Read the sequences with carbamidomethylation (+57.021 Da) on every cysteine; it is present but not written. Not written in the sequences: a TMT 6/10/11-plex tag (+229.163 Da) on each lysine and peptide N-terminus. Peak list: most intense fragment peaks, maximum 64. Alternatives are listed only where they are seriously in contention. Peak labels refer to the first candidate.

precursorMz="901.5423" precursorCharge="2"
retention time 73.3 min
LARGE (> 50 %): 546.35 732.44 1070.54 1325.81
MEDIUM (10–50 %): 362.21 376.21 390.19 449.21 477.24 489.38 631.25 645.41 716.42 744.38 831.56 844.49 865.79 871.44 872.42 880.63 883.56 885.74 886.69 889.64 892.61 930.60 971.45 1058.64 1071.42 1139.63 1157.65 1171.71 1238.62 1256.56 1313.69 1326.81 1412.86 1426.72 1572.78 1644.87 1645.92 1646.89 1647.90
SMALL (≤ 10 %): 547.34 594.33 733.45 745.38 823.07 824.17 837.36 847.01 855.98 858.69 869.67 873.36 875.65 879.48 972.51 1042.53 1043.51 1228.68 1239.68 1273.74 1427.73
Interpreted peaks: 376.21 = y1+, 489.38 = y2+, 546.35 = y3+, 645.41 = y4+, 732.44 = y5+, 831.56 = y6+, 930.60 = y7+, 1058.64 = y8+, 1171.71 = y9+, 1228.68 = y10+, 1325.81 = y11+, 1412.86 = y12+, 390.19 = b1+, 477.24 = b2+, 631.25 = b4+, 744.38 = b5+, 872.42 = b6+, 971.45 = b7+, 1070.54 = b8+, 1157.65 = b9+, 1256.56 = b10+, 1313.69 = b11+, 1426.72 = b12+, 1139.63 = b9-H2O+, 1238.62 = b10-H2O+, 362.21 = a1+, 449.21 = a2+, 716.42 = a5+, 1042.53 = a8+, 892.61 = p-H2O++, 547.34 = y3+ M+1, 733.45 = y5+ M+1, 745.38 = b5+ M+1, 873.36 = b6+ M+1, 972.51 = b7+ M+1, 1071.42 = b8+ M+1, 1326.81 = y11+ M+1, 1427.73 = b12+ M+1
Possible identities:
- CSPGIQVVSVGIK (very strong, 99%)
Elemental formula: C74[13C]8H142N18[15N]2O22S; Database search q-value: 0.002; Residues the ladder does not order: none

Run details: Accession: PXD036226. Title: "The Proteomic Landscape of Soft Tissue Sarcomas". The sample was taken from Homo sapiens. Sample conditions: material: formalin-fixed paraffin-embedded tumour tissue; clinical group: soft tissue sarcoma; mixed: 10 sarcoma patient samples plus pooled reference; fraction: high-pH fraction 04. Digested with trypsin. The instrument in this experiment was Orbitrap Fusion Lumos; ions were fragmented by CID. MS2 resolution: low (0.5 m/z tolerance).